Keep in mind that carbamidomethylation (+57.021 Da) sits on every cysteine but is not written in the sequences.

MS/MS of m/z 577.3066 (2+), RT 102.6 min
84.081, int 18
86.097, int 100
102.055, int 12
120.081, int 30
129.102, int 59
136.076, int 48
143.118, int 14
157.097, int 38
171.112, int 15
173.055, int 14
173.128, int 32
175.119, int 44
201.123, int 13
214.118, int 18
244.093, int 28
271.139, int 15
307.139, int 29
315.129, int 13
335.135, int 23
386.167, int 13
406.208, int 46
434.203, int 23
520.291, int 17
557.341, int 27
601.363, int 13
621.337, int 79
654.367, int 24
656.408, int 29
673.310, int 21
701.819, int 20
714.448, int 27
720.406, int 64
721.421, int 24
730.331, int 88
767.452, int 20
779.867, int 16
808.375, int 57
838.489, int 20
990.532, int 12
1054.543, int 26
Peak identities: 175.119 (y1 +R) | 520.291 (y4 +VM(ox)V) | 621.337 (y5 +T) | 720.406 (y6 +V) | 1054.543 (y10) | 157.097 (b2 +VG) | 214.118 (b3 +G) | 271.139 (b4 +G) | 434.203 (b5 +Y) | 557.341 (y5-CH4SO) | 656.408 (y6-CH4SO) | 990.532 (y10-CH4SO) | 129.102 (a2) | 406.208 (a5) | 335.135 (internal-GGGY) | 136.076 (imm. Y)
Top hit: VGGGYVTVM(ox)VR (very high)
Chemical formula: C50H84N14O15S
Intensity explained: 46%
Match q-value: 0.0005
Neutral mass: 1152.599 Da
Termini: one end was not made by the enzyme
Order not fixed by the main ion series: V8-V10

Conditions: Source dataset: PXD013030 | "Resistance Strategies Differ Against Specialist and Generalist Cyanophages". Experimental condition: organism: Synechococcus; treatment: cyanophage infection. The enzyme used for digestion was trypsin. Peptides were fragmented with HCD and the spectra were recorded on Q Exactive.